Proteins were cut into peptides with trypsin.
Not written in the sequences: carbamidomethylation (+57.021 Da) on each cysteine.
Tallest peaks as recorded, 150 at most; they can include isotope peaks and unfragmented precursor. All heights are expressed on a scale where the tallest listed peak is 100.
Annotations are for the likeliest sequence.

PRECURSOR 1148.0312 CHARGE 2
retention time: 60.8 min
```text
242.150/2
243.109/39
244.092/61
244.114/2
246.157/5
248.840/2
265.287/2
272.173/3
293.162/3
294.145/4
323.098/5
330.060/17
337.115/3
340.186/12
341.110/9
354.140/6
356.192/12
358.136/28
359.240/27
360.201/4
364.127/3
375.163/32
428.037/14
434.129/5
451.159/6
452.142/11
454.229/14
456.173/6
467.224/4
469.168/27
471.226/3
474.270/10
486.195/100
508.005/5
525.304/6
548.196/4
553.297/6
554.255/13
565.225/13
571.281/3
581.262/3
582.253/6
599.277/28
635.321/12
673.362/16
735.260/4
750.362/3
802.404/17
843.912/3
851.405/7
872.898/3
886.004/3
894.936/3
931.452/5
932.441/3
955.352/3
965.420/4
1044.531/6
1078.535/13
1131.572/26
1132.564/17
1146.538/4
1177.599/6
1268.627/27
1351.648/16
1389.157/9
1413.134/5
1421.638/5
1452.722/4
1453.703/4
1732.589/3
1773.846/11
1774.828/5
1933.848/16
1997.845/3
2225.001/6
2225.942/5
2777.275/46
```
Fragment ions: 360.201 = y3; 635.321 = y5; 750.362 = y6; 851.405 = y7; 1078.535 = y9; 1177.599 = y10
Matches:
- FSLPDQDGEEVNLTDFQGQR	very likely
Modified residues: none | Formula: C98H147N27O37 | Theoretical neutral mass: 2294.0451 Da | Mass error: +1.2 ppm | Cleavages seen: 6 of 19 | Precursor neutral mass: 2294.048 Da | Stretches of unproven order: F1-E10, N12-L13, F16-Q17, G18-R20